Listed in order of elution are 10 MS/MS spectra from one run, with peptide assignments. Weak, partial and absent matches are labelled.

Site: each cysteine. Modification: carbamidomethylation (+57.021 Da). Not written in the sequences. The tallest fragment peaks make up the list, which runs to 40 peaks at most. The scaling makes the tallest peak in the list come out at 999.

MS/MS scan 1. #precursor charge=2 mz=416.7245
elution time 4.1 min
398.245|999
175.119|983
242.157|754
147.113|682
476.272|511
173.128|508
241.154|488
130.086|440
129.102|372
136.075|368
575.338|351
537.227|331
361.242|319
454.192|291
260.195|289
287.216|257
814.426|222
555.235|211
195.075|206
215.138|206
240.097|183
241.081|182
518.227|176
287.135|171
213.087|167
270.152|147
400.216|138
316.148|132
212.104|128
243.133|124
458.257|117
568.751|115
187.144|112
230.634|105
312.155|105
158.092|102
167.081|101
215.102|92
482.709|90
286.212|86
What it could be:
1) QEVDTLK | 0.95
Modifications: none
Molecular formula: C35H61N9O14
Monoisotopic mass: 831.4338 Da
Matched intensity: 36%
Observed mass: 831.434 Da
Labelled peaks: 129.10 is y1-H2O, 130.09 is y1-NH3, 147.11 is y1, 240.10 is b2-H2O, 241.08 is b2-NH3, 260.20 is y2, 316.15 is internal VDT, 361.24 is y3, 454.19 is b4-H2O, 458.26 is y4-H2O, 476.27 is y4, 555.24 is b5-H2O, 575.34 is y5

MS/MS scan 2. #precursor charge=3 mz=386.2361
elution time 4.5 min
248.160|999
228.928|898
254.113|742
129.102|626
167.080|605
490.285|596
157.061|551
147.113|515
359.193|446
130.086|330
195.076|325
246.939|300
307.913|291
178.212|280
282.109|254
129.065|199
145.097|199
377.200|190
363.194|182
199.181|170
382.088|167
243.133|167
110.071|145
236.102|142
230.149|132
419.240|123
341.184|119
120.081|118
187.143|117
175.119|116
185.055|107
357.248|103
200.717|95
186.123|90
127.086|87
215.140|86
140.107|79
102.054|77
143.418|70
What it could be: unidentified
Observed mass: 1155.686 Da

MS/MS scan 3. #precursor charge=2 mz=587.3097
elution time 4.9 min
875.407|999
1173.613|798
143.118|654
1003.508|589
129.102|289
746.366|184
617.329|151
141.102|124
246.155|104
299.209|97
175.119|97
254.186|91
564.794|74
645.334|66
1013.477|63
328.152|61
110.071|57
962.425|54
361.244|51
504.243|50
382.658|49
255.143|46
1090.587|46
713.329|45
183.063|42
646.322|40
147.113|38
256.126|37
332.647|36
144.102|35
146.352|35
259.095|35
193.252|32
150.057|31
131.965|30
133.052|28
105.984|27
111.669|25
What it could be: no confident match
Observed mass: 1172.605 Da

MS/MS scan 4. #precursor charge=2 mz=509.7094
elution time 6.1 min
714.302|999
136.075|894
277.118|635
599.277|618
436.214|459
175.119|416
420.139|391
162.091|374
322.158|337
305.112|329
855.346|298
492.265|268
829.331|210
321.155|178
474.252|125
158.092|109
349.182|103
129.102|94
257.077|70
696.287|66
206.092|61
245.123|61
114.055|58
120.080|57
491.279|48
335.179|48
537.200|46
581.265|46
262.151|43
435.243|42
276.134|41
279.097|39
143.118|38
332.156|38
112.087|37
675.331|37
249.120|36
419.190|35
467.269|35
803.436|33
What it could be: no reliable match
Observed mass: 1017.404 Da

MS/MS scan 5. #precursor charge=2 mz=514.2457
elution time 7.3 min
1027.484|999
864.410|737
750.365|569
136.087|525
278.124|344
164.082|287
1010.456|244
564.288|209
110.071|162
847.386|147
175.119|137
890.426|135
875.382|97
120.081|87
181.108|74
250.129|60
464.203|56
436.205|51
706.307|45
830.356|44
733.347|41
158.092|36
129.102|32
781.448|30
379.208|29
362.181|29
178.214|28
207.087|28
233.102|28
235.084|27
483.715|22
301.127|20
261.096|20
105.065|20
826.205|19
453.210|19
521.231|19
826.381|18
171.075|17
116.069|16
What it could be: no reliable match
Observed mass: 1026.477 Da

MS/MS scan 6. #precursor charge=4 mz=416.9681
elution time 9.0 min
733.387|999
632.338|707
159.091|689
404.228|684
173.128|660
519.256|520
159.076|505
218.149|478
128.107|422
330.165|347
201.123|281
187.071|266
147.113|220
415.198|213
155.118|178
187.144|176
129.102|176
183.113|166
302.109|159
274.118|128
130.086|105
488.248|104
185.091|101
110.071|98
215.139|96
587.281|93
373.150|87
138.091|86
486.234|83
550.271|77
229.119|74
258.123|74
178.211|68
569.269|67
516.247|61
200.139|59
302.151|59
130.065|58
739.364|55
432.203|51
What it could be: no reliable match
Observed mass: 1663.843 Da

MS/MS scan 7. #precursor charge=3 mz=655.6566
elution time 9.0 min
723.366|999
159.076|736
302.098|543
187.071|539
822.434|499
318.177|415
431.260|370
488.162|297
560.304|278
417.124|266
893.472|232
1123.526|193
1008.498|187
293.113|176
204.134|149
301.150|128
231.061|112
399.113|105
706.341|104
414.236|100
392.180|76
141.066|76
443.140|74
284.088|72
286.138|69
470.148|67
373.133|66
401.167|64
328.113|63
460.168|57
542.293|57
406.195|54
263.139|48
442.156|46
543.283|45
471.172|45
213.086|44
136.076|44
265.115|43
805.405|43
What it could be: unknown
Observed mass: 1963.948 Da

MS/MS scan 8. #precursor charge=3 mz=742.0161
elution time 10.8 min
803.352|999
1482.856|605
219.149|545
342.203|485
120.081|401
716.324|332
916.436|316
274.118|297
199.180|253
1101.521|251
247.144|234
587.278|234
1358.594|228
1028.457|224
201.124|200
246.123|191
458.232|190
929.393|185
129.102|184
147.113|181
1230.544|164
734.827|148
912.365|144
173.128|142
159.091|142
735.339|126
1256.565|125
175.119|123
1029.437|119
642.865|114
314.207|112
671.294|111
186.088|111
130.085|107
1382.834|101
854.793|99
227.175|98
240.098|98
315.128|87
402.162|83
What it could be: unidentified
Observed mass: 2223.026 Da

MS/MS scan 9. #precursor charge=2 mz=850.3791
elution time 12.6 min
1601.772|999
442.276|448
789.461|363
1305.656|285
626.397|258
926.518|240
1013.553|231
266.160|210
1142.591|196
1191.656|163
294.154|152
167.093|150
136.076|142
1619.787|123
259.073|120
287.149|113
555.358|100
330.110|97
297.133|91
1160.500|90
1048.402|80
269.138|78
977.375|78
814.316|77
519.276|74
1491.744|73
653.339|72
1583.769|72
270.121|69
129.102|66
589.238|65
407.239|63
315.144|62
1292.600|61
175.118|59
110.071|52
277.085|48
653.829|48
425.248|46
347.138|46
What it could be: not identified
Observed mass: 1698.744 Da

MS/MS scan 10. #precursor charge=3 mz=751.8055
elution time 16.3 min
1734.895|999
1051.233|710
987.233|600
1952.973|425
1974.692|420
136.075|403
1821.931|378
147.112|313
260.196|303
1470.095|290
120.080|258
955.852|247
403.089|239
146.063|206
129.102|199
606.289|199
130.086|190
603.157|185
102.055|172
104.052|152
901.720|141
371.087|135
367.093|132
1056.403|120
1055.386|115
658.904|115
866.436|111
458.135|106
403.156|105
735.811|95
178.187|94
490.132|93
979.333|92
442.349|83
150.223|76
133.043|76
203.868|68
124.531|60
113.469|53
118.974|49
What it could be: unidentified
Observed mass: 2252.395 Da

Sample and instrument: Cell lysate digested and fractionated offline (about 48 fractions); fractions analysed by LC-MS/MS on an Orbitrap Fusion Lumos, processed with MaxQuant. Protein digestion was performed with trypsin. Measured on Orbitrap Fusion Lumos.